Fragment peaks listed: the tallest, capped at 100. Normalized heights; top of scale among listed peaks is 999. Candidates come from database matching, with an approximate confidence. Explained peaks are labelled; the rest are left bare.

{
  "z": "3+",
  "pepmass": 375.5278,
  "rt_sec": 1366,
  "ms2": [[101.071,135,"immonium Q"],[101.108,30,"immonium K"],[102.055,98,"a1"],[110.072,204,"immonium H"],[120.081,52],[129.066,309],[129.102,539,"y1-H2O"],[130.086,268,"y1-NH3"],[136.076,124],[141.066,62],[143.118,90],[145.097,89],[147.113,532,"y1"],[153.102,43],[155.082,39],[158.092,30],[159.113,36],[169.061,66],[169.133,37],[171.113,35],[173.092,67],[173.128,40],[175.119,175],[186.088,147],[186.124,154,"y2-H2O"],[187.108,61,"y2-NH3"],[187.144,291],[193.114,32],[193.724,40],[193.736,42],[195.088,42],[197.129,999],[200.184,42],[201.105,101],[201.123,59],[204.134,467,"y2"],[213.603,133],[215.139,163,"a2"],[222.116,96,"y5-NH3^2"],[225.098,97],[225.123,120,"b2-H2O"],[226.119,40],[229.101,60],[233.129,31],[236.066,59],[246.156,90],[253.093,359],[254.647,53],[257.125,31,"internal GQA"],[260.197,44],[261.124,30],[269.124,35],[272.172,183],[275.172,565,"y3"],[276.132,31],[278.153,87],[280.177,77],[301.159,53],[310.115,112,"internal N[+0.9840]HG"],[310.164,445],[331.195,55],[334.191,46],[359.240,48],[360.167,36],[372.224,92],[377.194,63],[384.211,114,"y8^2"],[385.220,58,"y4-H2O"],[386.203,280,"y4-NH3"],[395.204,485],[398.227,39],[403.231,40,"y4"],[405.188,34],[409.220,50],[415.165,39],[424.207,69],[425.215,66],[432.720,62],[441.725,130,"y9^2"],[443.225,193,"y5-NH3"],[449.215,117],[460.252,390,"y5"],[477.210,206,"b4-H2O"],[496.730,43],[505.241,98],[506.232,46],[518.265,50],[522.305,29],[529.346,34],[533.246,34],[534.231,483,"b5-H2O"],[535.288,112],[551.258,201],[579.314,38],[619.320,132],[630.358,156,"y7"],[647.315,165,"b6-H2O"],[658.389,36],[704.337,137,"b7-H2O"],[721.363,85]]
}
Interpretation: EIN[+0.9840]HGIGQAGK
Est. probability: 0.99
PTMs: deamidation on N3; Monoisotopic mass: 1123.5622 Da; Error: -0.5 ppm; Explained intensity: 45%; Bonds covered: 8 of 10; From protein: Suprabasin (SBSN, Q6UWP8); Location: 100-110; Organism: Homo sapiens; Stretches of unproven order: E1-I2, G5-I6

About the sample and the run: Sample from Homo sapiens. Recorded for this sample: material: saliva; clinical group: healthy; fraction: 3. Fragment ions were generated by HCD.